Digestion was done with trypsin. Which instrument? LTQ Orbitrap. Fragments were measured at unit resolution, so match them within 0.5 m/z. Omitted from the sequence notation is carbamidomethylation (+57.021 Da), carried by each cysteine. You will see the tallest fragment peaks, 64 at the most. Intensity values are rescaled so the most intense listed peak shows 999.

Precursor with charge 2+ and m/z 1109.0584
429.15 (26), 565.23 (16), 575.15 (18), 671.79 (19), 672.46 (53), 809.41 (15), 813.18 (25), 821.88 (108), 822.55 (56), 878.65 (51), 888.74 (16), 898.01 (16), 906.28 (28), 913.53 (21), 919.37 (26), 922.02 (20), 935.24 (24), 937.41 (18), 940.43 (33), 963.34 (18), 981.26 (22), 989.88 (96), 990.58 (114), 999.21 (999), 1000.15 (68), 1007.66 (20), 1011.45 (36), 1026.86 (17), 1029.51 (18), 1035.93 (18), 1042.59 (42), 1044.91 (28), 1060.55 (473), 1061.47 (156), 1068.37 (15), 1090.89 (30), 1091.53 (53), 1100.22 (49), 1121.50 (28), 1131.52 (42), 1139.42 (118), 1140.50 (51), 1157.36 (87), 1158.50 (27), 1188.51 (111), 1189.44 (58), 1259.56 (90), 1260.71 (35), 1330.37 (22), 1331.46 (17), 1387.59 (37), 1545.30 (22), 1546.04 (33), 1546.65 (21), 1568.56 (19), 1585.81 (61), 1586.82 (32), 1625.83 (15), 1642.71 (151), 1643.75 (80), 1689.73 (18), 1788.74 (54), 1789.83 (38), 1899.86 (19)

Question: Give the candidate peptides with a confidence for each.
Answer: {"GYPGSIGPTGAAGAPGPHGSVGPAGK": "99%"}

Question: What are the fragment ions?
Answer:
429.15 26 y5
565.23 16 none
575.15 18 none
671.79 19 none
672.46 53 y8
809.41 15 y9
813.18 25 none
821.88 108 y20^2+
822.55 56 none
878.65 51 none
888.74 16 none
898.01 16 none
906.28 28 y10
913.53 21 none
919.37 26 none
922.02 20 y22^2+
935.24 24 none
937.41 18 none
940.43 33 b11-H2O
963.34 18 y11
981.26 22 none
989.88 96 y24-H2O^2+
990.58 114 none
999.21 999 y24^2+
1000.15 68 none
1007.66 20 none
1011.45 36 b12-H2O
1026.86 17 none
1029.51 18 none
1035.93 18 none
1042.59 42 y12-H2O
1044.91 28 none
1060.55 473 y12
1061.47 156 y12 iso1
1068.37 15 none
1090.89 30 none
1091.53 53 none
1100.22 49 none
1121.50 28 none
1131.52 42 y13
1139.42 118 b14-H2O
1140.50 51 none
1157.36 87 b14
1158.50 27 b14 iso1
1188.51 111 y14
1189.44 58 y14 iso1
1259.56 90 y15
1260.71 35 y15 iso1
1330.37 22 none
1331.46 17 none
1387.59 37 y17
1545.30 22 none
1546.04 33 none
1546.65 21 none
1568.56 19 none
1585.81 61 y19
1586.82 32 y19 iso1
1625.83 15 none
1642.71 151 y20
1643.75 80 y20 iso1
1689.73 18 b20
1788.74 54 b21
1789.83 38 b21 iso1
1899.86 19 none

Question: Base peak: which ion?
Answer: The peak at m/z 999.21 is the ion y24^2+, which here means the last 24 residues (PGSIGPTGAAGAPGPHGSVGPAGK), charge 2+.

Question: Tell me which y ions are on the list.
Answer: y5, y8, y9, y10, y11, y12, y13, y14, y15, y17, y19, y20, y22 and y24.

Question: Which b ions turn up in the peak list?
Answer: b14, b20 and b21.